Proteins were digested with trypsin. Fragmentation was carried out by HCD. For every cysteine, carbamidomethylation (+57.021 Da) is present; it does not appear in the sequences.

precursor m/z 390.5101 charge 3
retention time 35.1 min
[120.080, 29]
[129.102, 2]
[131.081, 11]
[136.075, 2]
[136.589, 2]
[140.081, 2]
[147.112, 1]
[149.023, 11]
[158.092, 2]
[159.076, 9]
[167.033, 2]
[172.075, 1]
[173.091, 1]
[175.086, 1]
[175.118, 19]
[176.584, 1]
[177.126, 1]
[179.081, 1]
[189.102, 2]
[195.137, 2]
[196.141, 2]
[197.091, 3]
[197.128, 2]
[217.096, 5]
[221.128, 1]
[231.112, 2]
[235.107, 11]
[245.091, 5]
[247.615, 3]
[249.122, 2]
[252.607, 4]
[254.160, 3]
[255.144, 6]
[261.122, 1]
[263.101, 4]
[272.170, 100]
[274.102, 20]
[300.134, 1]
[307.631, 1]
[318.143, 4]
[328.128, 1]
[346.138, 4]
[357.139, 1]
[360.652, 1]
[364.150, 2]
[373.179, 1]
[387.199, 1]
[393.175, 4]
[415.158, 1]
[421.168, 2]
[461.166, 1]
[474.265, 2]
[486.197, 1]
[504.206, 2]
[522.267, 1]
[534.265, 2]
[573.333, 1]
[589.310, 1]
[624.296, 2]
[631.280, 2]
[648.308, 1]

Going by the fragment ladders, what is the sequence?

At charge 3+, a precursor m/z of 390.5101 gives a neutral mass of 1168.508 Da.

Reading from the C-terminal end, the y series starts at water plus a proton (19.018):
y1 175.118: +156.100 = R
y2 272.170: +97.052 = P
y3 387.199: +115.029 = D
y4 534.265: +147.066 = F
y5 648.308: +114.043 = N
Gap from the last y ion to MH+: 521.21 = residues left unassigned

The b series goes from the N-terminus, and its starting value is a proton (1.007):
b2 159.076: +158.069 = a gap that may be A + S, or G + T (this step gives no order)
b3 274.102: +115.026 = D
b4 421.168: +147.066 = F

Joining the ladders at b 421.168 and y 648.308: 101.05 = T

Partial sequence: [gap 158.069]DFTNFDPR.

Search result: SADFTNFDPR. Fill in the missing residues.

SA accounts for the 158.069 gap (calc. 158.069).
Whole peptide: calculated 1168.515 Da, measured 1168.508.

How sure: 99%
Peak identities:
imm(F)	120.080
a2	131.081
y2 2+	136.589
y1-NH3	158.092
b2	159.076
y1	175.118
FT-CO internal	221.128
FT-H2O internal	231.112
DF-CO internal	235.107
FT internal	249.122
y2-H2O	254.160
y2-NH3	255.144
DF internal	263.101
y2	272.170
b3	274.102
DFT-H2O internal	346.138
DFT internal	364.150
y3	387.199
a4	393.175
b4	421.168
b5-H2O	504.206
y4	534.265
y5-NH3	631.280
y5	648.308